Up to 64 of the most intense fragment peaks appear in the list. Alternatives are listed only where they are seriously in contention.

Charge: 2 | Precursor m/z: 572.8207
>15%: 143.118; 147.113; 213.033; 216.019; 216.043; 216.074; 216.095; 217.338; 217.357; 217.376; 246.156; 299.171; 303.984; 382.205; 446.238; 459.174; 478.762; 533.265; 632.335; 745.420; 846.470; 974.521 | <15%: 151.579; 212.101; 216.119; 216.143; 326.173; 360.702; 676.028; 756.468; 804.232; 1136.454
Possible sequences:
1. AVQTIVSAEAR (0.99)
Chemical formula: C48H85N15O17; Calculated monoisotopic mass: 1143.6248 Da; Share of listed intensity explained: 41%; Neutral mass: 1143.627 Da; Cleavage: one end was not made by the enzyme
What each peak is: 632.335 -> y6 | 846.470 -> y8 | 533.265 -> y5 | 143.118 -> a2 | 974.521 -> y9 | 478.762 -> y9-H2O^2+ | 745.420 -> y7 | 382.205 -> b4-H2O | 299.171 -> b3 | 446.238 -> y4 | 246.156 -> y2

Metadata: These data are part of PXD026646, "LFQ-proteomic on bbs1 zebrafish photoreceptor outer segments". The sample material stems from Danio rerio. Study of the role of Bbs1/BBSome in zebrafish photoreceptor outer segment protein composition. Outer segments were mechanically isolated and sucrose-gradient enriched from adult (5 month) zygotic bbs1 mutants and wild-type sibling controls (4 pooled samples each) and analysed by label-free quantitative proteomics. Recorded for this sample: material: photoreceptor outer segments (retina); genotype: bbs1 knockout; time: adult, 5 months; extract: sucrose gradient enriched outer segments. The protein sample was treated with trypsin for digestion. MS instrument: Q Exactive HF | fragmentation: HCD.